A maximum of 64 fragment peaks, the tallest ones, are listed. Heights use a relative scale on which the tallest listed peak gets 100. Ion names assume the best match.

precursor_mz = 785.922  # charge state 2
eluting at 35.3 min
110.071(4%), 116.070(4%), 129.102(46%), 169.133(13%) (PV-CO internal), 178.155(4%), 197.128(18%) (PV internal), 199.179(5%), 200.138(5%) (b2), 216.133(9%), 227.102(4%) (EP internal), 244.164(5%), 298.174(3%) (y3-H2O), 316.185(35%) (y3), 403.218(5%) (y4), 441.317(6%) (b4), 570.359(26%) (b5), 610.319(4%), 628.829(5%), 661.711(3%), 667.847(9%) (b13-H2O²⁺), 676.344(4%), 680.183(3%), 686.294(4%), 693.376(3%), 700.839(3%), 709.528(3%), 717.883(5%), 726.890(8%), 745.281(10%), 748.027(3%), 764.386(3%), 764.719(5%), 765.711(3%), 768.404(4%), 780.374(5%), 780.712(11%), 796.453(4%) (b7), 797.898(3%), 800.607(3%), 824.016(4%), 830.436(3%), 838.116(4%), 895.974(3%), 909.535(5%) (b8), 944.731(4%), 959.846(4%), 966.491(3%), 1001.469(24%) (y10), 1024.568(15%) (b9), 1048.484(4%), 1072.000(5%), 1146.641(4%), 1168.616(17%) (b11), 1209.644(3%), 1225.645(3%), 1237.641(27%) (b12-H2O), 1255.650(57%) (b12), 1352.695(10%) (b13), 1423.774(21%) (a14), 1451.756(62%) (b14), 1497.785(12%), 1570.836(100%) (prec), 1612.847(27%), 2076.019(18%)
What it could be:
- AKKIEPELDGSSPVT, 0.99
Elemental formula: C68H115N17O25; Intensity explained: 63%; Species: Bos taurus; Observed mass: 1569.829 Da

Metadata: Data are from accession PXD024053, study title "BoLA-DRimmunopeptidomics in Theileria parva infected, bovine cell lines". The origin of the sample is Bos taurus. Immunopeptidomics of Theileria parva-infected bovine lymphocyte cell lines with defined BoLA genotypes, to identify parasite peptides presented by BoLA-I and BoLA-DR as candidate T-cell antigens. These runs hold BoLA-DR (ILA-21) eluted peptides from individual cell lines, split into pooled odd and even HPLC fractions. The peptides under study were measured in the absence of a protease digestion step.